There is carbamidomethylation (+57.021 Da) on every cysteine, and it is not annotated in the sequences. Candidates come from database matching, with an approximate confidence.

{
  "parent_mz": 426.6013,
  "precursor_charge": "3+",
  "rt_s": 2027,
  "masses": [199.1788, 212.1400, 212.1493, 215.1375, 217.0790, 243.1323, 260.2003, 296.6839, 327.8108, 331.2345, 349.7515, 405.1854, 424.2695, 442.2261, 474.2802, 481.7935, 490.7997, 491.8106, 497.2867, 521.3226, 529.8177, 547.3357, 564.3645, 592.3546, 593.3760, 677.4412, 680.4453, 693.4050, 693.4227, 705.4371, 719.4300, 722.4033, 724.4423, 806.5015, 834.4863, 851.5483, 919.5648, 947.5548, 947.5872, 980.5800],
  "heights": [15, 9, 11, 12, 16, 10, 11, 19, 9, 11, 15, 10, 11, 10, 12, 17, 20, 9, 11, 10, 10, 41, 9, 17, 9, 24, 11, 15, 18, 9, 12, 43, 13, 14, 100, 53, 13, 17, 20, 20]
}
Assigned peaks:
| m/z | ion |
|---|---|
| 260.2003 | y2 +LK |
| 331.2345 | y3 +A |
| 851.5483 | y8 |
| 980.5800 | y9 +E |
| 490.7997 | y9^2 |
| 547.3357 | y10^2 +L |
| 834.4863 | b8 |
| 947.5548 | b9 +I |
| 474.2802 | b9^2 |
| 680.4453 | y6-17 |
| 481.7935 | y9-18^2 |
| 719.4300 | b7-18 |
| 215.1375 | internal LE-28 |
| 243.1323 | internal LE |
Candidate sequences: {"ALLEGPRPIALK": 0.95}
Calculated mass: 1276.7867 Da
Mass error: -3.6 ppm
Share of listed intensity explained: 48%
Bonds covered: 6 of 11
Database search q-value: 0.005
Protein's organism: Caulobacter vibrioides
Observed mass: 1276.782 Da
Residues the ladder does not order: A1-L2, G5-P8, L11-K12

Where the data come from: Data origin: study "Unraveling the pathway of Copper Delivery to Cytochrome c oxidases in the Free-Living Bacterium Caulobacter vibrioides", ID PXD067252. The sample under study is from Caulobacter vibrioides NA1000. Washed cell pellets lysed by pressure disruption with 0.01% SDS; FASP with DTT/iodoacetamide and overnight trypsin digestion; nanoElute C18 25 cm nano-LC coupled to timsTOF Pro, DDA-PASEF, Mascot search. Conditions of this sample: strain: NA1000; material: whole cells. The peptides come from proteins digested with trypsin. Acquired on timsTOF Pro.